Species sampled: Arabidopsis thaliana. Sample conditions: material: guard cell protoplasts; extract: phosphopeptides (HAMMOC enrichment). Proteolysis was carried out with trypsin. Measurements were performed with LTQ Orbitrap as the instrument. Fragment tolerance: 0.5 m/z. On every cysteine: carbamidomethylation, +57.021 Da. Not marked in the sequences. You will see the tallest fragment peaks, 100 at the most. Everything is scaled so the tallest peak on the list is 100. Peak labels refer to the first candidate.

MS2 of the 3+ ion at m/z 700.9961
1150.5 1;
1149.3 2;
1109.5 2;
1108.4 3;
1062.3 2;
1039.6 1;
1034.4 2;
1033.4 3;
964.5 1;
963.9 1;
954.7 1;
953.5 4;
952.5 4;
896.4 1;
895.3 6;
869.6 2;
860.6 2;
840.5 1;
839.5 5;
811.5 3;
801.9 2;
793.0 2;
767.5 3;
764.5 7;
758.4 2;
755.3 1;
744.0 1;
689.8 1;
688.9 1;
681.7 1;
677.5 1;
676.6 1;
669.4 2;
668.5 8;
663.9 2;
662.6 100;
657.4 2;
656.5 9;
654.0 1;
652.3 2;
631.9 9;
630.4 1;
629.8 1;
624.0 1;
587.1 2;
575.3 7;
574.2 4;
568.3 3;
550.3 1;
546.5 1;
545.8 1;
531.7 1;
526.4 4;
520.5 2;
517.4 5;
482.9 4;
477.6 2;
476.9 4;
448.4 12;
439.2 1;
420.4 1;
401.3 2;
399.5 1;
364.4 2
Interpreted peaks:
- y3, 401.3
- y7++, 448.4
- b9++, 476.9
- y8-H3PO4++, 482.9
- b10++, 520.5
- y9-H3PO4++, 526.4
- y4, 568.3
- b5, 574.2
- y9++, 575.3
- y10++, 631.9
- y13++, 764.5
- b14++, 767.5
- b8, 839.5
- b8 13C, 840.5
- y7, 895.3
- y7 13C, 896.4
- b9, 952.5
- y8, 1062.3
Putative peptide: LIHPLPPALSS[Phospho]PETS[Phospho]PER
Certainty: fairly high, 95%
Other candidates: none in contention
Mods: phosphorylation on S11 and phosphorylation on S15 | Monoisotopic mass: 2099.9694 Da | Mass error: -1.4 ppm | Matched intensity: 30% | Backbone bonds with an ion: 7 of 17 | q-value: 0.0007 | Stretches of unproven order: L1-L5, P6-A8, P12-T14, P16-R18